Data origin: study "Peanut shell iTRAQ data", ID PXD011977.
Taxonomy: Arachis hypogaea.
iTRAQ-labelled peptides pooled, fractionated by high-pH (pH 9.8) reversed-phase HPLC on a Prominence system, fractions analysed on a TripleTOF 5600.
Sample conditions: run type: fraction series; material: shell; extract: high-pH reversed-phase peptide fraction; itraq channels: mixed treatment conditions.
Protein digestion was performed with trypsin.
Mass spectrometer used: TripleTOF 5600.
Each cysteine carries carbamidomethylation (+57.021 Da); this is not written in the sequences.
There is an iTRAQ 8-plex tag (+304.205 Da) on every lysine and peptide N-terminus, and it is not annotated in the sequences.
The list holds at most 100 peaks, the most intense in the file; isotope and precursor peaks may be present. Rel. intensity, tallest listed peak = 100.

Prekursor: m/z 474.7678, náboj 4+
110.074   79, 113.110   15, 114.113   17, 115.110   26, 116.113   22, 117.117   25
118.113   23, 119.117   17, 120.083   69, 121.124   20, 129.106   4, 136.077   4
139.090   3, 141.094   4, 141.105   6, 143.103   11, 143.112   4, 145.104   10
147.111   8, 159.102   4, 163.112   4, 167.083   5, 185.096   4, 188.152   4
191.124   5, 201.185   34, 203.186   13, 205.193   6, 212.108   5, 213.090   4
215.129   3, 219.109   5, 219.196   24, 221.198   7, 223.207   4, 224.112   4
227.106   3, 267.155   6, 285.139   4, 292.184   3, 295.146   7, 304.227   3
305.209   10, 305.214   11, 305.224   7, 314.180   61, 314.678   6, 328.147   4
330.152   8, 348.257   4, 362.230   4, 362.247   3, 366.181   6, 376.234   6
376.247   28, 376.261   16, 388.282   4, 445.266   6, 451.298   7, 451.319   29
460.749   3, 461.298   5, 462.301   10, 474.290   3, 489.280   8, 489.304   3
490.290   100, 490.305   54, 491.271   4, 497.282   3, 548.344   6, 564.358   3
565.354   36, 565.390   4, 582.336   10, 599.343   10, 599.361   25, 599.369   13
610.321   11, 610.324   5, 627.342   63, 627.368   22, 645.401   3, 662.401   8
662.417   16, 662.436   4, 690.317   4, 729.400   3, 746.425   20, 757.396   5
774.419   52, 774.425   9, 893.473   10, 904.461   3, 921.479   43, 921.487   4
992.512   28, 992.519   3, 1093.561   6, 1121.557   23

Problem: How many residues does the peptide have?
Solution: A total of 11 residues.

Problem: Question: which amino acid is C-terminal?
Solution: It is lysine (K).

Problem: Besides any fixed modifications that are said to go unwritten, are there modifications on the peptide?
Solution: Negative.

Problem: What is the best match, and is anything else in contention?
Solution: ANHFFAELPNK
Reliability: near certain, 99%

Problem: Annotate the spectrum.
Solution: 110.074 [imm. H], 113.110 [tag reporter], 114.113 [tag reporter], 115.110 [tag reporter], 116.113 [tag reporter], 117.117 [tag reporter], 118.113 [tag reporter], 119.117 [tag reporter], 305.209 [whole tag], 314.180 [b3++], 348.257 [a1+], 366.181 [internal FFA], 376.247 [b1+], 451.319 [y1+], 462.301 [a2+], 490.290 [b2+], 548.344 [y2-NH3+], 565.354 [y2+], 599.361 [a3+], 610.324 [b3-NH3+], 627.342 [b3+], 662.417 [y3+], 746.425 [a4+], 757.396 [b4-NH3+], 774.419 [b4+], 904.461 [b5-NH3+], 921.487 [b5+], 992.519 [b6+], 1093.561 [a7+], 1121.557 [b7+]

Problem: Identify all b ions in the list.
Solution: b1, b2, b3, b4, b5, b6 and b7.

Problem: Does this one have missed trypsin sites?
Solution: Missed cleavages: none.